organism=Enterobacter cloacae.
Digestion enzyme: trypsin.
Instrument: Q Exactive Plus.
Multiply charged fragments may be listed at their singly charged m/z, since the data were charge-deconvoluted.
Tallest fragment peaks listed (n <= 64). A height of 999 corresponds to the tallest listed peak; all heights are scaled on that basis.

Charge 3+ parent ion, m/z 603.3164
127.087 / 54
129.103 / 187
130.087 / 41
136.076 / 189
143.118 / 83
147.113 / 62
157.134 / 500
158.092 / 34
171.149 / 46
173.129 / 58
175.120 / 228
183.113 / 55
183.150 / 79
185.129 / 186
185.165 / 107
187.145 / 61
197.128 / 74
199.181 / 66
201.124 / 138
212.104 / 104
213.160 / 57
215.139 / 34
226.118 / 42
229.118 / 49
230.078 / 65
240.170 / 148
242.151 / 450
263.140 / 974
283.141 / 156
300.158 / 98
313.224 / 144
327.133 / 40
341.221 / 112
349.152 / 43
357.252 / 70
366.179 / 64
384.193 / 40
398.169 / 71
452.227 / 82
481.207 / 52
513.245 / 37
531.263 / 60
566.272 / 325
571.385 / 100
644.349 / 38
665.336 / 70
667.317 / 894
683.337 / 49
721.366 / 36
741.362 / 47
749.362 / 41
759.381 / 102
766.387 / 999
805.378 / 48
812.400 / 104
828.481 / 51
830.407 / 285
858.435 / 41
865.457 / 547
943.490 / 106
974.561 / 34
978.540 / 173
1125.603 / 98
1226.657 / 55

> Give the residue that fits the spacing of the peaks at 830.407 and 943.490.
The gap amounts to 113.083; the matching residue is leucine or isoleucine (L/I) at residue mass 113.084.

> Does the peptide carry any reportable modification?
No modification to report.

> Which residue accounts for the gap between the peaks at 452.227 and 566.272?
Observed 114.045, residue mass 114.043, matched to asparagine (N).

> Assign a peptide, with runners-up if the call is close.
AIDPNATFLVVTNNYR (0.99)

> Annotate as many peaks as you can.
175.12 -> y1 | 452.23 -> y3 | 566.27 -> y4 | 667.32 -> y5 | 766.39 -> y6 | 865.46 -> y7 | 978.54 -> y8 | 1125.60 -> y9 | 1226.66 -> y10 | 185.13 -> b2 | 300.16 -> b3 | 683.34 -> b7 | 830.41 -> b8 | 943.49 -> b9 | 158.09 -> y1-NH3 | 749.36 -> y6-NH3 | 665.34 -> b7-H2O | 157.13 -> a2 | 173.13 -> VT-CO internal | 183.11 -> VT-H2O internal | 185.17 -> LV-CO internal | 201.12 -> VT internal | 212.10 -> PN internal | 213.16 -> LV internal | 229.12 -> ID internal | 283.14 -> PNA internal | 327.13 -> DPN internal | 384.19 -> PNAT internal | 398.17 -> DPNA internal | 531.26 -> PNATF internal | 644.35 -> PNATFL internal | 136.08 -> imm. Y